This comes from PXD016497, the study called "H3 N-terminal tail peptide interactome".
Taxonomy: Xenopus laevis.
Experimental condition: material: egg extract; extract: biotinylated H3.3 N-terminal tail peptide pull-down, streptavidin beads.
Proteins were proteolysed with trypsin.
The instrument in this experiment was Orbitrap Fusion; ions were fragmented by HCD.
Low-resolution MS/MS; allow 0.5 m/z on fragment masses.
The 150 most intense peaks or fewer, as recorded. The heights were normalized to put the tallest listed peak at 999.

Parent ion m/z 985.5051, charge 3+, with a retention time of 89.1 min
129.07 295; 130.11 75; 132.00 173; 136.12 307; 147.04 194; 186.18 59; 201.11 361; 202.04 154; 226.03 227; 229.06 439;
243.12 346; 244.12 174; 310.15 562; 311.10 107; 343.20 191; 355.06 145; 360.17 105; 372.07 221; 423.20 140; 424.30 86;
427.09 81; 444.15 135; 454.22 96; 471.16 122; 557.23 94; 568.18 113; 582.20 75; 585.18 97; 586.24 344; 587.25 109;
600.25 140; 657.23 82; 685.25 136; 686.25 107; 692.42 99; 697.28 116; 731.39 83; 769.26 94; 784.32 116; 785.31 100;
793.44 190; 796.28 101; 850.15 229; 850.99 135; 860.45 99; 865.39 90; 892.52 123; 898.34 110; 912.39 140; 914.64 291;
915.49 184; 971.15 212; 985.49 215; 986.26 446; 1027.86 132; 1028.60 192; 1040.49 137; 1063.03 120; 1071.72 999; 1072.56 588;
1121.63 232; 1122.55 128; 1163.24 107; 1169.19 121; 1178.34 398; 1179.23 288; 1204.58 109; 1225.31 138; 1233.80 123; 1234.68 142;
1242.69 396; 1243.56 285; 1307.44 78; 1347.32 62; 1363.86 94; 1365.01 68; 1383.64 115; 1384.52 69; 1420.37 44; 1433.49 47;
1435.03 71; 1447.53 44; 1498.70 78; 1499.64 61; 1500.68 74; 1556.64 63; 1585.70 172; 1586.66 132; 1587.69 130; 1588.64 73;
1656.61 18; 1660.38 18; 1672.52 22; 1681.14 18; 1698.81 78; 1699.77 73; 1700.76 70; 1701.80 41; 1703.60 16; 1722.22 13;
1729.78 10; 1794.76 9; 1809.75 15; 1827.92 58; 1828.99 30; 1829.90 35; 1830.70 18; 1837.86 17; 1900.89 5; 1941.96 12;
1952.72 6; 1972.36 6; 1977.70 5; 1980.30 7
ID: VENQENVSNLEISDTELKQVVYIYK
Confidence: 0.99
Mods: none
Mass error: +0.5 ppm
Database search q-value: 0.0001
Observed mass: 2953.493 Da
Stretches of unproven order: V1-E2, N3-Q4, N6-V7, T15-L17
Interpreted peaks:
129.07,y1-H2O
136.12,imm(Y)
147.04,y1
201.11,a2
229.06,b2
310.15,y2
343.20,b3 or y5^2
423.20,y3
454.22,b4-NH3
471.16,b4
582.20,b5-H2O
586.24,y4
587.25,y4 M+1
600.25,b5
685.25,y5 or b12^2
692.42,y11^2
697.28,b6-NH3
784.32,y6
793.44,y13^2
796.28,b7-NH3
850.15,y14^2
892.52,b16-H2O^2
912.39,y7
914.64,y15^2
971.15,y16^2
1027.86,y17^2
1040.49,y8
1063.03,y18-NH3^2 or y18-H2O^2
1071.72,y18^2
1169.19,y20-H2O^2
1178.34,y20^2
1233.80,y21-H2O^2
1242.69,y21^2
1363.86,y23^2
1383.64,y11
1384.52,y11 M+1
1498.70,y12
1499.64,y12 M+1
1585.70,y13
1586.66,y13 M+1
1698.81,y14
1699.77,y14 M+1
1827.92,y15
1828.99,y15 M+1